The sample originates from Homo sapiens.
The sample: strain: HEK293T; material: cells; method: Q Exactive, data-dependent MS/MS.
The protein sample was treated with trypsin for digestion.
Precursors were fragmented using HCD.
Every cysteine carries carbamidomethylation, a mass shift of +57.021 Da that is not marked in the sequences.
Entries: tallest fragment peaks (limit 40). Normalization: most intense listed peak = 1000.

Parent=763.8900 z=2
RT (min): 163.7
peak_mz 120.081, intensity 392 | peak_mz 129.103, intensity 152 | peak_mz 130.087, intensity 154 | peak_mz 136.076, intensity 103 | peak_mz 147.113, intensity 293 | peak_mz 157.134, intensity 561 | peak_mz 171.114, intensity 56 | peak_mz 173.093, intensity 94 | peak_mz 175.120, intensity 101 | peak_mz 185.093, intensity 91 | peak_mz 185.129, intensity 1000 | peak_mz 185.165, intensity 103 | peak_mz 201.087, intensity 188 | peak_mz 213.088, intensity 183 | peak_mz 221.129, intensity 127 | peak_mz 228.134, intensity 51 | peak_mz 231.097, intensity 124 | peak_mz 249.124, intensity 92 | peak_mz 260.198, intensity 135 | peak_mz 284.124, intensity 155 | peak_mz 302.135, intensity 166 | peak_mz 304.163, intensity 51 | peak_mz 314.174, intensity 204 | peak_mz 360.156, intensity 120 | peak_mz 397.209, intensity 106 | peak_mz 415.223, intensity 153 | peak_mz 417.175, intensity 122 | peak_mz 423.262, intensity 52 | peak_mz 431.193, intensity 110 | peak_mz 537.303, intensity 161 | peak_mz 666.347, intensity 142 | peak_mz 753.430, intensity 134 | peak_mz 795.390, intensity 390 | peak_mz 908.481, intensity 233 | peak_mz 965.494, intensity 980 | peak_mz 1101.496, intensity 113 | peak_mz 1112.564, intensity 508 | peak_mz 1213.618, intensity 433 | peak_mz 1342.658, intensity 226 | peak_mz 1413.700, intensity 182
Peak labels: imm(F) at 120.081, y1-H2O at 129.103, y1-NH3 at 130.087, imm(Y) at 136.076, y1 at 147.113, a2 at 157.134, int(GL) at 171.114, int(AE-CO) at 173.093, b2 at 185.129, int(AE) at 201.087, int(ET-H2O) at 213.088, int(TF-CO) at 221.129, int(ET) at 231.097, int(TF) at 249.124, y2 at 260.198, int(AET-H2O) at 284.124, int(AET) at 302.135, b3 at 314.174, b4-H2O at 397.209, b4 at 415.223, y3 at 423.262, y4 at 537.303, y5 at 666.347, y6 at 795.390, y7 at 908.481, y8 at 965.494, y9 at 1112.564, y10 at 1213.618, y11 at 1342.658, y12 at 1413.700
Candidate: IAETFGLQ[+0.9840]ENYIK, 99%
Theoretical neutral mass: 1525.7664 Da
Explained intensity: 89%
Taxon: Homo sapiens
Neutral mass: 1525.765 Da